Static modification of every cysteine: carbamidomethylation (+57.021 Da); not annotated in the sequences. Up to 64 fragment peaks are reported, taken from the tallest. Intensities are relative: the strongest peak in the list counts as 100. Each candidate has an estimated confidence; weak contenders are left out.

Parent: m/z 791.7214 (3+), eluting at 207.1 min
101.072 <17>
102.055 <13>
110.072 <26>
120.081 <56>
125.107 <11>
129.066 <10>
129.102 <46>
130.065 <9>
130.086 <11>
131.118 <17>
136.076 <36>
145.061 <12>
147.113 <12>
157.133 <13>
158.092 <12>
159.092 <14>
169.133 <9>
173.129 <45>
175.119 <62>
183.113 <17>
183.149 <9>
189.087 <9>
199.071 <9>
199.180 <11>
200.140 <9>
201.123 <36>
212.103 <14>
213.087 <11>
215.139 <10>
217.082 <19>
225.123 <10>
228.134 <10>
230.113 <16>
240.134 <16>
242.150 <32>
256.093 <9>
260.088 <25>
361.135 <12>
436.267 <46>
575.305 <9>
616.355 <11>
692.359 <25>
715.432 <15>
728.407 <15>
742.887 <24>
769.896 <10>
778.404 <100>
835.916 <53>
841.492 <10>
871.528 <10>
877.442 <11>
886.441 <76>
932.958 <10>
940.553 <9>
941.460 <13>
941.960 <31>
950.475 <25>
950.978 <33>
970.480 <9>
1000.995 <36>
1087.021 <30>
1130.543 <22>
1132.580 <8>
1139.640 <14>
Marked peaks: [(175.119, "y1"), (616.355, "y5"), (715.432, "y6"), (871.528, "y7"), (436.267, "y7^2"), (575.305, "y9^2"), (692.359, "y11^2"), (742.887, "y12^2"), (778.404, "y13^2"), (835.916, "y14^2"), (886.441, "y15^2"), (950.475, "y16^2"), (1000.995, "y17^2"), (1087.021, "y19^2"), (1130.543, "y20^2"), (201.123, "b2"), (158.092, "y1-17"), (1132.580, "y9-17"), (769.896, "y13-17^2"), (877.442, "y15-18^2"), (941.460, "y16-18^2"), (941.960, "y16-17^2"), (183.113, "b2-18"), (240.134, "b3-18"), (173.129, "a2"), (145.061, "internal-SG"), (189.087, "internal-TS"), (199.071, "internal-DT-18"), (212.103, "internal-TQ-18"), (217.082, "internal-DT"), (230.113, "internal-TQ"), (260.088, "internal-SGD"), (361.135, "internal-SGDT"), (101.072, "Imm-Q"), (120.081, "Imm-F"), (136.076, "Imm-Y"), (159.092, "Imm-W"), (950.978, "y16^2 isotope")]
Rank 1: LSGDTQTDATSFYDRVWAAIR
Confidence in the match: very high, 99%
Lower-ranked matches: none
PTMs: none
Elemental formula: C104H157N29O35
Calculated mass: 2372.1397 Da
Bond coverage: 14 of 20
Source protein: Glucosidase 2 subunit beta (PRKCSH, P14314)
Stretches of unproven order: G3-D4, S11-F12, Y13-D14, W17-I20

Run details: Source species: Homo sapiens. Recorded for this sample: material: primary fibroblasts; treatment: untreated control; extract: cytoplasmic fraction; method: LC-MS/MS data-dependent, Q Exactive, label-free. Method used for fragmentation: HCD.